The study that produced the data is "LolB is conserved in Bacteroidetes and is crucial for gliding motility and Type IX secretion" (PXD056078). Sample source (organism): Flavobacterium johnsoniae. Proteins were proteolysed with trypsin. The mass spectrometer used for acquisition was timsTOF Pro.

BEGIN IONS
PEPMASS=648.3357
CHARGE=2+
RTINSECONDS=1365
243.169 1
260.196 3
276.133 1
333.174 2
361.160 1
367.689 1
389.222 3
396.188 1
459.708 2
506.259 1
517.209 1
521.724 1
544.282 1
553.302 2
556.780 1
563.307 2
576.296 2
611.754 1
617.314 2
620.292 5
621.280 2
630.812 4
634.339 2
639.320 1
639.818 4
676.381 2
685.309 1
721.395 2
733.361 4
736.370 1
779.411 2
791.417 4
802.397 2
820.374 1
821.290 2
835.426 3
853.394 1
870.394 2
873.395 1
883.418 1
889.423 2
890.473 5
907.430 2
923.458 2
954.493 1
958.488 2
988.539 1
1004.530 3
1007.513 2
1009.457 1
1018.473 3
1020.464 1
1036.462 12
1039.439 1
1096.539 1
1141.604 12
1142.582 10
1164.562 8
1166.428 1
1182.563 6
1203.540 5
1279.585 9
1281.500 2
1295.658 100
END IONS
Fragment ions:
ion	m/z
y2-NH3	243.169
y2	260.196
y5	563.307
parent-H2O 2+	639.320
parent-NH3 2+	639.818
y6	676.381
b7	733.361
y7	791.417
b8-H2O	802.397
b9-H2O	889.423
y8	890.473
b9	907.430
y9	1004.530
b10-H2O	1018.473
b10	1036.462
y10	1141.604
b11	1164.562
parent	1295.658
Sequence: GPHNVDLSSEKI 99%
Modified residues: none
Elemental formula: C55H90N16O20
Mass error: +3.9 ppm
Intensity explained: 63%
Bonds covered: 9 of 11
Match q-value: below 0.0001
Order not shown by the fragments: G1-P2